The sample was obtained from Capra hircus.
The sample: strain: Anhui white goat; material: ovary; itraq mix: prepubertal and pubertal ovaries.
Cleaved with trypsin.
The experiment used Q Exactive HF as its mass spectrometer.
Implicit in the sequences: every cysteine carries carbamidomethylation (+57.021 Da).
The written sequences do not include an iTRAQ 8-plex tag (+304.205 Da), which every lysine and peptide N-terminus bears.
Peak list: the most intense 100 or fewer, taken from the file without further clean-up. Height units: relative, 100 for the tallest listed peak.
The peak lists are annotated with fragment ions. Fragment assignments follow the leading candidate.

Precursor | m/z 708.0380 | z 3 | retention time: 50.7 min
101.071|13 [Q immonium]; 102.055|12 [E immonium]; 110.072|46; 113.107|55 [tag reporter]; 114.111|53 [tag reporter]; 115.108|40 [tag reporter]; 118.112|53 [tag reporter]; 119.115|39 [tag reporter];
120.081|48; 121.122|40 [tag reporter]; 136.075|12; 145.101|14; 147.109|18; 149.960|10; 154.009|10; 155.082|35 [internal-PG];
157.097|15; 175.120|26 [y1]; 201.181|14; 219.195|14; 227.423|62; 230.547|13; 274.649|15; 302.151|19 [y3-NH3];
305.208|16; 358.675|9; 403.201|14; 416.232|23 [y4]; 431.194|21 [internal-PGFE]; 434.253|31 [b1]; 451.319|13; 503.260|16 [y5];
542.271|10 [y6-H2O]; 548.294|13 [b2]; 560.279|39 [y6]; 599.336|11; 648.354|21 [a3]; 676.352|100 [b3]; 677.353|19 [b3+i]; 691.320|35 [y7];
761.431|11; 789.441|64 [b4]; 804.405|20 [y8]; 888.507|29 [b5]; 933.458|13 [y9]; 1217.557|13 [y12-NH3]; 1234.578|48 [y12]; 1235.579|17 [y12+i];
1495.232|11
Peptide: ENQLVPGFELMGSPSGR (prob. 90%)
Modified residues: only the fixed ones | Elemental formula: C85[13C]7H148N25[15N]O29S | Monoisotopic mass: 2121.0831 Da | Error: +4.2 ppm | Matched intensity: 71% | Bond coverage: 12 of 16 | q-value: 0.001 | Observed mass: 2121.092 Da | Residues whose order the peaks leave open: P6-F8, P14-G16